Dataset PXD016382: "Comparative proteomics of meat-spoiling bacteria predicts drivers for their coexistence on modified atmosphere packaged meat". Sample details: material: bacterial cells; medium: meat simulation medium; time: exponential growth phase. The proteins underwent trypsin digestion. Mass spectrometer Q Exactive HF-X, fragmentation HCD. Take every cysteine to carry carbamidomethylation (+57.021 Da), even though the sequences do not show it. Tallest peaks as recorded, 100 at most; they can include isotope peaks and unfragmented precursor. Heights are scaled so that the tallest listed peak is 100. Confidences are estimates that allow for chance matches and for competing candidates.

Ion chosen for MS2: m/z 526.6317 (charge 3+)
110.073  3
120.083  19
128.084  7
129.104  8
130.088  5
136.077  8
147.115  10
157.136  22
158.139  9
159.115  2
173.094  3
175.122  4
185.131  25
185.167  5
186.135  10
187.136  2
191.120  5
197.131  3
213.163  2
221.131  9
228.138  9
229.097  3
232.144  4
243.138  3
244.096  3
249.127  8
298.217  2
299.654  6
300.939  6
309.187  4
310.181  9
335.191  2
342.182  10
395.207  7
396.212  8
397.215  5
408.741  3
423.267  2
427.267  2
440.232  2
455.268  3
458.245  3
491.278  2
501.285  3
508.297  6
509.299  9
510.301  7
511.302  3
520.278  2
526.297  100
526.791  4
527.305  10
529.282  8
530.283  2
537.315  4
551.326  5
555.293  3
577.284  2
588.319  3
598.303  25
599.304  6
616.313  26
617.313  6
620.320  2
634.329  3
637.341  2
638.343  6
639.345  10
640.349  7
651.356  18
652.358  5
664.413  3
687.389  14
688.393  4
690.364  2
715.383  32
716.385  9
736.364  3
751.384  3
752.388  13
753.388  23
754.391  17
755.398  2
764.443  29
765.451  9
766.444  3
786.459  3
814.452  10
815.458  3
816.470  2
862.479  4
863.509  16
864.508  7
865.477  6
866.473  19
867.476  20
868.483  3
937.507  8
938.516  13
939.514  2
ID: RDVSASVVLNNLYK (high)
PTMs: none
Elemental formula: C69H116N20O22
Error: +10.1 ppm
Bond coverage: 10 of 13
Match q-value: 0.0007
Order not shown by the fragments: R1-S4
Interpreted peaks:
| m/z | ion |
|---|---|
| 129.104 | y1-H2O |
| 130.088 | y1-NH3 |
| 136.077 | imm. Y |
| 147.115 | y1 |
| 299.654 | b6-H2O 2+ |
| 310.181 | y2 |
| 342.182 | LNN internal |
| 423.267 | y3 |
| 440.232 | b4-H2O |
| 455.268 | b9-H2O 2+ |
| 458.245 | b4 |
| 501.285 | a5 |
| 520.278 | y4-NH3 |
| 529.282 | b5 |
| 530.283 | b5 isotope |
| 537.315 | y4 |
| 588.319 | a6 |
| 598.303 | b6-H2O |
| 599.304 | b6-H2O isotope |
| 616.313 | b6 |
| 617.313 | b6 isotope |
| 634.329 | y5-NH3 |
| 651.356 | y5 |
| 652.358 | y5 isotope |
| 687.389 | a7 |
| 688.393 | a7 isotope |
| 715.383 | b7 |
| 716.385 | b7 isotope |
| 764.443 | y6 |
| 765.451 | y6 isotope |
| 786.459 | a8 |
| 814.452 | b8 |
| 815.458 | b8 isotope |
| 863.509 | y7 |
| 864.508 | y7 isotope |